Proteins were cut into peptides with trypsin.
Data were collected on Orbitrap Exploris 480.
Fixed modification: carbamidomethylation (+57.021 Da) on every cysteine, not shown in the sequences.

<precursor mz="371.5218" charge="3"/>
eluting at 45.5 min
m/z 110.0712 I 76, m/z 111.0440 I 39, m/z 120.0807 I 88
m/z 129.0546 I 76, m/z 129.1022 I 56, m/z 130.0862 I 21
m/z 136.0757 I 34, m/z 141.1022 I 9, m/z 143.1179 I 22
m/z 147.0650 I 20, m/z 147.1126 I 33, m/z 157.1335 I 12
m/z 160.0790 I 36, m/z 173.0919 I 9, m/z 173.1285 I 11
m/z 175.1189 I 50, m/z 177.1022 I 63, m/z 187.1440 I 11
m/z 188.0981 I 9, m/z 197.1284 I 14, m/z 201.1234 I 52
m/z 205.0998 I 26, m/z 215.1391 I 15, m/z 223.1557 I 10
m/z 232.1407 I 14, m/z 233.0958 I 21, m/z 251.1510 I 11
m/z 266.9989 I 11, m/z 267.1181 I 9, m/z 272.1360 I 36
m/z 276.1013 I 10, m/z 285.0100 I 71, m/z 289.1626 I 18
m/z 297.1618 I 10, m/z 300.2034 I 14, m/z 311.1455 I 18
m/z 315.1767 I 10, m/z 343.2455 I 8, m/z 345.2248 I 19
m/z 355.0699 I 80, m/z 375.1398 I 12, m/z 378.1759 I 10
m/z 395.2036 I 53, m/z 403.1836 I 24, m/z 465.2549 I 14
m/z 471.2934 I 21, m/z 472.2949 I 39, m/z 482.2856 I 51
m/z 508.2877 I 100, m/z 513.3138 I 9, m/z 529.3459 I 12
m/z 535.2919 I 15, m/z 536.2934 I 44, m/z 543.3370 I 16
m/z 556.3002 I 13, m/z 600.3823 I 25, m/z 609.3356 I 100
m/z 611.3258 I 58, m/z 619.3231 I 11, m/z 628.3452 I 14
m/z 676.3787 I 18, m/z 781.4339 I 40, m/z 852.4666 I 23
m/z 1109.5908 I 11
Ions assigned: 110.07 = immonium H | 175.12 = y1 | 232.14 = y2 | 233.10 = a2 | 297.16 = y5-H2O++ | 345.22 = y3 | 465.25 = y4-NH3 | 482.29 = y4 | 611.33 = y5 | 781.43 = y7 | 852.47 = y8
Peptide: MEAGIEHLGR - confident
Elemental formula: C46H77N15O15S; Monoisotopic mass: 1111.5444 Da; Mass error: -0.8 ppm; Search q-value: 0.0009; Termini: one end was not made by the enzyme